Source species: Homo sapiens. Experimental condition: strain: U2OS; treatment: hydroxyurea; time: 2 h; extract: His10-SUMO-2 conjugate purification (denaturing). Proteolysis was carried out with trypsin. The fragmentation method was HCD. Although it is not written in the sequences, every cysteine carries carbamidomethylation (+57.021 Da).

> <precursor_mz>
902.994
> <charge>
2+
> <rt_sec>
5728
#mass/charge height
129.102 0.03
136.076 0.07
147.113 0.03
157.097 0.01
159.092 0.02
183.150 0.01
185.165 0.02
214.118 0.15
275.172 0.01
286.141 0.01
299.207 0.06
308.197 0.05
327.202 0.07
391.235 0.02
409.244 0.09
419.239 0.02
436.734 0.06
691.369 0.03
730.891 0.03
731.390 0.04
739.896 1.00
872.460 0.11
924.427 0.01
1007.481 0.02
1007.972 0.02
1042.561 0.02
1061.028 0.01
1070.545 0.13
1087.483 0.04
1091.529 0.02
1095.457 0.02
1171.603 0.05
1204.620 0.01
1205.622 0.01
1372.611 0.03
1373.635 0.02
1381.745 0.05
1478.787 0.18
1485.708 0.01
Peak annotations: 147.113 -> y1 | 275.172 -> y2 | 1070.545 -> y9 | 1171.603 -> y10 | 691.369 -> y12 2+ | 1478.787 -> y13 | 739.896 -> y13 2+ | 157.097 -> b1 | 214.118 -> b2 | 327.202 -> b3 | 730.891 -> y13-H2O 2+ | 731.390 -> y13-NH3 2+ | 129.102 -> a1 | 299.207 -> a3 | 308.197 -> internal LPP | 409.244 -> internal PPLT
Likeliest peptide: (+43.01)-LGLPPLTPEQQEALQK
P(correct): 99%
Mods: carbamylation on the N-terminus
Theoretical neutral mass: 1803.9731 Da
Share of listed intensity explained: 75%
Species: Homo sapiens
Measured neutral mass: 1803.973 Da
Order not fixed by the main ion series: P5-L6, P8-L14